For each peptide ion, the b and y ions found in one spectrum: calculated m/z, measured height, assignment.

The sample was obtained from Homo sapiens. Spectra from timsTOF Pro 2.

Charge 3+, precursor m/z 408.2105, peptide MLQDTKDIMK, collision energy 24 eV
278.153 54 y2
391.237 100 y3
546.292 33 y9++
717.360 13 b6
850.434 67 y7
945.471 14 b8

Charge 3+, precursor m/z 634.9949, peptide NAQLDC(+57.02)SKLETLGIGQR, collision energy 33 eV
314.146 37 b3
322.198 12 y6++
360.199 28 y3
427.230 27 b4
473.283 17 y4
530.305 100 y5
557.833 30 y10++
601.349 29 y11++
643.389 51 y6
681.364 27 y12++
687.340 11 b12++
738.877 14 y13++
744.436 45 y7
795.419 10 y14++
859.449 11 y15++
873.479 52 y8
894.967 13 y16++
986.563 29 y9
1030.499 5 b9
1114.658 14 y10
1201.690 16 y11
1361.721 5 y12
1373.673 38 b12
1476.748 11 y13
1600.800 12 b15

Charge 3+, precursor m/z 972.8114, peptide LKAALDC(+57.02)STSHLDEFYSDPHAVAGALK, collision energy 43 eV
331.234 25 y3
384.261 35 b4
388.255 86 y4
432.259 12 y9++
459.293 15 y5
558.361 40 y6
592.790 33 b11++
614.820 22 y12++
649.332 16 b12++
771.367 18 b14++
863.510 100 y9
866.931 58 y16++
1065.569 36 y11
1075.989 31 b19++
1184.573 19 b11
1210.545 8 y22++
1228.632 7 y12
1267.087 22 y23++
1297.657 16 b12
1329.119 10 b25++
1338.124 38 y25++
1504.743 31 y14

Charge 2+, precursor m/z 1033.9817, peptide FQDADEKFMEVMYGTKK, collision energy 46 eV
275.208 26 y2
276.134 42 b2
391.161 63 b3
433.277 54 y4
577.225 27 b5
596.340 100 y5
706.268 91 b6
826.449 36 y7
834.363 15 b7
955.492 14 y8
981.431 37 b8
1112.472 15 b9
1233.601 32 y10
1241.514 27 b10
1340.583 12 b11
1361.696 37 y11
1490.738 57 y12
1634.687 12 b13
1676.802 12 y14

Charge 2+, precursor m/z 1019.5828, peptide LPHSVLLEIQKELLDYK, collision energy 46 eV
310.176 39 y2
348.203 59 b3
425.203 86 y3
435.235 34 b4
534.303 72 b5
538.287 59 y4
647.388 54 b6
651.371 15 y5
760.472 80 b7
780.414 15 y6
889.514 15 b8
908.509 61 y7
1002.598 100 b9
1036.567 45 y8
1130.657 82 b10
1149.651 42 y9
1278.694 18 y10
1387.794 14 b12
1391.778 31 y11
1504.862 17 y12
1603.931 15 y13
1613.963 32 b14
1690.963 14 y14

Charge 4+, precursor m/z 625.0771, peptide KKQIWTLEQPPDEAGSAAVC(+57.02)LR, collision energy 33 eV
388.708 42 y7++
448.234 84 y3
498.340 33 b4
547.302 80 y4
578.330 13 b9++
618.339 85 y5
623.298 13 y12++
626.856 37 b10++
684.419 33 b5
689.376 67 y6
732.896 11 b12++
776.408 100 y7
785.467 32 b6
797.417 11 b13++
832.936 31 b14++
833.430 27 y8
861.446 52 b15++
898.551 22 b7
1000.481 11 y18++
1033.510 13 y10
1148.536 37 y11
1155.652 47 b9

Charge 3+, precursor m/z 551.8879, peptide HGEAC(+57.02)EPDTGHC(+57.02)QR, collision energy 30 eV
395.167 81 b4
485.712 100 y8++
555.198 36 b5
758.336 42 y6
896.320 52 b8
970.416 15 y8

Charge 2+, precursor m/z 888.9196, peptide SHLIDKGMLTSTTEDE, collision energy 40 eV
225.098 24 b2
338.182 42 b3
392.130 44 y3
451.266 27 b4
493.178 22 y4
566.293 100 b5
594.225 44 y5
681.257 10 y6
694.388 11 b6
782.305 12 y7
882.450 41 b8
895.389 13 y8
995.534 11 b9
1096.582 35 b10
1183.614 11 b11
1326.573 10 y12
1514.752 55 b14
1552.741 29 y14

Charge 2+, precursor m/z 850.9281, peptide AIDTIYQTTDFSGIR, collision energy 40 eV
288.203 19 y2
300.155 30 b3
345.224 21 y3
401.203 100 b4
432.257 29 y4
514.287 27 b5
579.325 31 y5
677.350 11 b6
694.352 38 y6
795.400 25 y7
805.409 12 b7
896.447 51 y8
906.457 31 b8
1007.504 12 b9
1024.506 63 y9
1187.569 82 y10
1300.653 38 y11
1401.701 41 y12
1516.728 5 y13

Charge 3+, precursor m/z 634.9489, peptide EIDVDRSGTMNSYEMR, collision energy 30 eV
358.161 25 b3
435.202 52 y3
598.265 12 y4
666.295 57 y11++
685.297 32 y5
723.809 40 y12++
799.340 15 y6
799.344 100 b14++
830.856 58 y14++
930.381 63 y7

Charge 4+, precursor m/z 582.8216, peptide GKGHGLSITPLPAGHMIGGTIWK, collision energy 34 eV
333.192 50 y2
550.289 88 y10++
550.310 19 b6
634.334 23 y12++
637.342 19 b7
661.367 100 y6
774.451 75 y7
1042.550 40 y9
1267.662 40 y12

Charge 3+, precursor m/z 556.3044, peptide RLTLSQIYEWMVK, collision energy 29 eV
246.181 55 y2
371.240 47 b3
377.222 100 y3
428.207 77 y6++
484.324 53 b4
563.301 17 y4
571.356 42 b5
692.344 19 y5
699.415 45 b6
855.407 95 y6
968.491 16 y7
1520.793 16 b12